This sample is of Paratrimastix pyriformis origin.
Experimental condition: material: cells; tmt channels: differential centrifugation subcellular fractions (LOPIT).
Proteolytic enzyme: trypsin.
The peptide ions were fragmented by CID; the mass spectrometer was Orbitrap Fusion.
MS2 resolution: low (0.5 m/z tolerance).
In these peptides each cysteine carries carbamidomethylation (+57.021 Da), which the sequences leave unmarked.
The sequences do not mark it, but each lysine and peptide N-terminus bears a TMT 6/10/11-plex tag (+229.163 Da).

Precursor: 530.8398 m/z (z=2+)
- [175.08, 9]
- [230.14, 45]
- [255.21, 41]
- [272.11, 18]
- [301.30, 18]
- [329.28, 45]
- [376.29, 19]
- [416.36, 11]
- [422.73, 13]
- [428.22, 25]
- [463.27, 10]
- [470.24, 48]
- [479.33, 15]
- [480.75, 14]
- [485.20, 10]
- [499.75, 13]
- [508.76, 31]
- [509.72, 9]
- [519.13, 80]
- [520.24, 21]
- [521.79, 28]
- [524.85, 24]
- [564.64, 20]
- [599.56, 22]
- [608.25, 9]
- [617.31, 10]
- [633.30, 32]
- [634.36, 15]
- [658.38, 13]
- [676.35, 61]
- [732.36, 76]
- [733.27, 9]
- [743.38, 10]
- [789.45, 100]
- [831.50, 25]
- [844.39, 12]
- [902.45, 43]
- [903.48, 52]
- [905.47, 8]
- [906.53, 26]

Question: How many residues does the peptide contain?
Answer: The peptide is 7 residues long.

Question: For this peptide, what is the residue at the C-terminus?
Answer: It is arginine (R).

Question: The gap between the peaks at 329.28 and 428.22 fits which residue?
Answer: gap=98.94; residue=valine (V); residue mass=99.07

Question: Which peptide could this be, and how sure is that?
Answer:
1. VVTFIPR (prob. 0.98)

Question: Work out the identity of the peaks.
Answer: y1 = 175.08, y2 = 272.11, y5 = 633.30, y6 = 732.36, b1 = 329.28, b2 = 428.22, b4 = 676.35, b5 = 789.45, b4-H2O = 658.38, a1 = 301.30, precursor-H2O++ = 521.79, y5 M+1 = 634.36, y6 M+1 = 733.27

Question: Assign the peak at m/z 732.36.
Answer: Identity of m/z 732.36: y6 - the last 6 residues (VTFIPR), charge 1+.

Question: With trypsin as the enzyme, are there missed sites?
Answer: There are none.